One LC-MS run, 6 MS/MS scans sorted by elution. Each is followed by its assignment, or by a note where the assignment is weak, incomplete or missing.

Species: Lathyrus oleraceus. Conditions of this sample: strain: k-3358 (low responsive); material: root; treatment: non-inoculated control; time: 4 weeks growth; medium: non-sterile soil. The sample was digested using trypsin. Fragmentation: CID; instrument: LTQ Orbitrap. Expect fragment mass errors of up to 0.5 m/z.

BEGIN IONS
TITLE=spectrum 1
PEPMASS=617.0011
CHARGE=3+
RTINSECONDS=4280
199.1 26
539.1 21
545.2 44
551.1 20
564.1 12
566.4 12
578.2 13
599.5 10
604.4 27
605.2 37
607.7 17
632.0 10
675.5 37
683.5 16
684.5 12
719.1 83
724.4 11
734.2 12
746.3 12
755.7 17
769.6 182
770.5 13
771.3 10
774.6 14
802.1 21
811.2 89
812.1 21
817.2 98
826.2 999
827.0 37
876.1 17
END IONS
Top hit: VVLTSSMAAVAYNRNPR
Confidence: probable, 90%
Modifications: none; Elemental formula: C79H133N25O24S; Calculated monoisotopic mass: 1847.9676 Da; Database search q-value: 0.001; From protein: NAD-dependent epimerase/dehydratase domain-containing protein (KIW84_010005, A0A9D5B967); Protein positions: 124-140; Residues whose order the peaks leave open: S6-R17
Assignments: y12(2+) at 675.5, y13(2+) at 719.1, y14(2+) at 769.6, y15(2+) at 826.2, b2 at 199.1, y15-H2O(2+) at 817.2

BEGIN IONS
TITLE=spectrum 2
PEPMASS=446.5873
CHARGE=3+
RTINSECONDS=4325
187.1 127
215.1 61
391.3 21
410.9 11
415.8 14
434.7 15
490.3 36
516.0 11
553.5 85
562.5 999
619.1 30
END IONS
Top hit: TIAKGETFVFPK
Confidence: probable, 90%
Modifications: none; Elemental formula: C64H100N14O17; Calculated monoisotopic mass: 1336.7391 Da; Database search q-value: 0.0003; Residues whose order the peaks leave open: A3-F8, F10-K12
Assignments: y3 at 391.3, y4 at 490.3, y10(2+) at 562.5, y11(2+) at 619.1, b2 at 215.1, y10-H2O(2+) at 553.5, a2 at 187.1

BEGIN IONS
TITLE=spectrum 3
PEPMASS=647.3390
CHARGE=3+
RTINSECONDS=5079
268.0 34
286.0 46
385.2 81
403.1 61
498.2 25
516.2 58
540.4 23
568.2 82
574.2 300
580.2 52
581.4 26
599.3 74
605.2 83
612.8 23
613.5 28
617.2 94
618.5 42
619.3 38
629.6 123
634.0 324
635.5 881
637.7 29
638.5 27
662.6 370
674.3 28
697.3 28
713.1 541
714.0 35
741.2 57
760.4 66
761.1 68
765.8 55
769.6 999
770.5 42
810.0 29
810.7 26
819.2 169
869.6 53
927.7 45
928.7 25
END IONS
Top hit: DSTVLTGGPNWDVPLGRR
Confidence: probable, 90%
Modifications: none; Elemental formula: C84H134N26O27; Calculated monoisotopic mass: 1938.9912 Da; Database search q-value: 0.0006; From protein: Peroxidase (KIW84_024571, A0A9D4YJN4); Protein positions: 135-152; Residues whose order the peaks leave open: D1-S2, P9-D12, V13-R18
Assignments: y6 at 697.3, y10(2+) at 605.2, y11(2+) at 634.0, y12(2+) at 662.6, y13(2+) at 713.1, y14(2+) at 769.6, y15(2+) at 819.2, y16(2+) at 869.6, b4 at 403.1, b5 at 516.2, b6 at 617.2, b7 at 674.3, b3-H2O at 286.0, b4-H2O at 385.2, b5-H2O at 498.2, b6-H2O at 599.3

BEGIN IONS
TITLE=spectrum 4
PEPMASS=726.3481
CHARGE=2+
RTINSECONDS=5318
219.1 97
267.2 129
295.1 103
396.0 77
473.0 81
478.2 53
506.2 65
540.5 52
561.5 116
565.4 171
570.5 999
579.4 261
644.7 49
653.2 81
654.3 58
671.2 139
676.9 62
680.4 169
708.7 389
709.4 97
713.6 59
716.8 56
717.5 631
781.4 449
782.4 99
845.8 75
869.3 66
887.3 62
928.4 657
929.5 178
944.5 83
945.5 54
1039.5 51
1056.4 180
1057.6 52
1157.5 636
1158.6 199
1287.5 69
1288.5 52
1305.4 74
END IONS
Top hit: YMTQFTDSFALK
Confidence: secure, 99%
Modifications: none; Elemental formula: C67H98N14O20S; Calculated monoisotopic mass: 1450.6803 Da; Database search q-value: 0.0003; From protein: Uncharacterized protein (KIW84_066599, A0A9D4WHX9); Protein positions: 68-79; Residues whose order the peaks leave open: Y1-M2, F9-L11
Assignments: y4 at 478.2, y5 at 565.4, y6 at 680.4, y7 at 781.4, y8 at 928.4, y9 at 1056.4, y10 at 1157.5, y10(2+) at 579.4, b2 at 295.1, b3 at 396.0, b5 at 671.2, b7 at 887.3, b11 at 1305.4, y9-NH3 at 1039.5, y10-H2O(2+) at 570.5, b4-H2O at 506.2, b5-H2O at 653.2, b7-H2O at 869.3, b11-H2O at 1287.5, a2 at 267.2, precursor-H2O(2+) at 717.5, y7 M+1 at 782.4, y8 M+1 at 929.5, y9 M+1 at 1057.6, y10 M+1 at 1158.6

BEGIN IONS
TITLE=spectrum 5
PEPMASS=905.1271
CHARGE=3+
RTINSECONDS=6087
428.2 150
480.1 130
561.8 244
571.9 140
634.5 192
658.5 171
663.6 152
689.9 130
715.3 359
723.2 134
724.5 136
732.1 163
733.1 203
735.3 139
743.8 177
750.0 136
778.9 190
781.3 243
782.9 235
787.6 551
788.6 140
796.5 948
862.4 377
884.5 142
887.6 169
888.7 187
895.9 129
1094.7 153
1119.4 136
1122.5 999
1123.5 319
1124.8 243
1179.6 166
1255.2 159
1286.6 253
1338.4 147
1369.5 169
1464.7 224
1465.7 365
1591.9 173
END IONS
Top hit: NRVGPVSMPYTLLYPSSEEGLTFR
Confidence: uncertain, 60%
Other contenders: something else, uncertain, 40%
Assignments: y10 at 1122.5, y10(2+) at 561.8, b12(2+) at 658.5, b13(2+) at 715.3, b14 at 1591.9, b14(2+) at 796.5, b14-H2O(2+) at 787.6, y15(2+) or b16(2+) at 888.7, y10 M+1 at 1123.5

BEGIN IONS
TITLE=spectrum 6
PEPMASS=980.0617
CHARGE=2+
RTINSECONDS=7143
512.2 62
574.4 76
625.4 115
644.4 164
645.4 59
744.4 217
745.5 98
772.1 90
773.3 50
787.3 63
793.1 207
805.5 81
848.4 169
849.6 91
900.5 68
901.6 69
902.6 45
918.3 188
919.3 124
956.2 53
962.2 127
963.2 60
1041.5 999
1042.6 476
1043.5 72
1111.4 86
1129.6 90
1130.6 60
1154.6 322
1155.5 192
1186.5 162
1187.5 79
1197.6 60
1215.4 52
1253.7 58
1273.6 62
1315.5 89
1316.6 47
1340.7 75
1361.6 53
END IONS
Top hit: LMVFQSVLPSIGIGALSAR
Confidence: probable, 90%
Modifications: none; Elemental formula: C89H151N23O24S; Calculated monoisotopic mass: 1958.1023 Da; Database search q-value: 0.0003; From protein: Protein transport protein Sec24-like At4g32640 (KIW84_066222, A0A9D4WF72); Protein positions: 626-644; Residues whose order the peaks leave open: L1-Q5, P9-I11, G12-I13, G14-R19
Assignments: y6 at 574.4, y8 at 744.4, y11 at 1041.5, y12 at 1154.6, y13 at 1253.7, y14 at 1340.7, b7 at 805.5, b8 at 918.3, y11-H2O(2+) at 512.2, b7-H2O at 787.3, b8-H2O at 900.5, b8-NH3 at 901.6, b11-H2O at 1197.6, y8 M+1 at 745.5, b8-NH3 M+1 at 902.6, b8 M+1 at 919.3, y11 M+1 at 1042.6, y12 M+1 at 1155.5